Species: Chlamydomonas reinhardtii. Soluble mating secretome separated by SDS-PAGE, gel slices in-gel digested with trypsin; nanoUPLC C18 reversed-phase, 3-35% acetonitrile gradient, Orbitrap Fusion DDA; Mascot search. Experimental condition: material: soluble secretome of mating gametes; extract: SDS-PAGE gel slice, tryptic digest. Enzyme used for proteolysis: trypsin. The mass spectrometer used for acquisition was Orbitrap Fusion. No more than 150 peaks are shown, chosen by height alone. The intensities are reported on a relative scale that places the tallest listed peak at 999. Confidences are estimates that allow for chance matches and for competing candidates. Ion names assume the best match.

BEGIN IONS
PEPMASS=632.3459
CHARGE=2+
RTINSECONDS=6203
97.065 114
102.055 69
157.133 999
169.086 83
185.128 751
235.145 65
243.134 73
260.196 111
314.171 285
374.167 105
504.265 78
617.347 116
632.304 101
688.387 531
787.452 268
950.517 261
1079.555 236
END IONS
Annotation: y2 at 260.196, y4 at 504.265, y5 at 617.347, y6 at 688.387, y7 at 787.452, y8 at 950.517, y9 at 1079.555, b2 at 185.128, b3 at 314.171, a2 at 157.133, LE internal at 243.134, immonium E at 102.055
Leading candidate: ALEYVALEDLK
ID confidence: firm
Molecular formula: C58H94N12O19; Mass error: +1.1 ppm; Explained intensity: 89%; Backbone bonds with an ion: 7 of 10; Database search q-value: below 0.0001; Source protein: DUF2237 domain-containing protein (CHLRE_15g641600v5, A0A2K3CWU8); Residues: 128-138; Organism: Chlamydomonas reinhardtii; Precursor neutral mass: 1262.677 Da; Residues whose order the peaks leave open: A1-L2, E8-D9, L10-K11